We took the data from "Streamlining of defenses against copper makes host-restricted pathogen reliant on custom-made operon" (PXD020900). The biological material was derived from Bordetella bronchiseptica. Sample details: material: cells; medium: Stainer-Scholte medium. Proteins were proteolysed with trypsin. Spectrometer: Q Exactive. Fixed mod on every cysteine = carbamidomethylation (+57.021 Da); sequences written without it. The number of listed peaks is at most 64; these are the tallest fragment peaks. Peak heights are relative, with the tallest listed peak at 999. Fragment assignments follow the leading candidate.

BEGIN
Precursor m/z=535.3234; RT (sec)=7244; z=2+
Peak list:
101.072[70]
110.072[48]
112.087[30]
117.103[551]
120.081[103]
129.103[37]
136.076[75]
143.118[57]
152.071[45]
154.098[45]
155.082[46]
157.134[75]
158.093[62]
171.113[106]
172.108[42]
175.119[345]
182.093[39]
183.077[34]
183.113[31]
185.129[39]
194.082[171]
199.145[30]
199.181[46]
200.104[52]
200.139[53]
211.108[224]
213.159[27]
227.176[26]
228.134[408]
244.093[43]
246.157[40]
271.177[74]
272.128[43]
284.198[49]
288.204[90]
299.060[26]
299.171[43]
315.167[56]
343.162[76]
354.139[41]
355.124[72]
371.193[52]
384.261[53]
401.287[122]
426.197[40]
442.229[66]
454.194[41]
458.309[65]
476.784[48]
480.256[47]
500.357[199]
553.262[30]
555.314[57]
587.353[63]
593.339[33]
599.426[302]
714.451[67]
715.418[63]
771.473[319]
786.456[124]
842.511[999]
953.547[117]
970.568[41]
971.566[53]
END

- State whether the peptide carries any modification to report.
  No modifications to list.

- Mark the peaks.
  101.072 (immonium Q) | 112.087 (immonium R-NH3) | 158.093 (y1-NH3) | 172.108 (int QA-CO) | 175.119 (y1) | 199.145 (int VV) | 199.181 (int II-CO) | 200.104 (int QA) | 200.139 (a2) | 211.108 (b2-NH3) | 213.159 (int VI) | 227.176 (int II) | 228.134 (b2) | 244.093 (int AGD) | 271.177 (a3) | 288.204 (y2) | 299.171 (b3) | 343.162 (int AGDV) | 371.193 (int GDVV) | 384.261 (y3-NH3) | 401.287 (y3) | 454.194 (b5-NH3) | 476.784 (y9-H2O^2) | 500.357 (y4) | 553.262 (b6-NH3) | 599.426 (y5) | 714.451 (y6) | 771.473 (y7) | 842.511 (y8) | 953.547 (y9-NH3) | 970.568 (y9)

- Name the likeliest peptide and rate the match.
  1) VQAGDVVIIR [firm, 99%]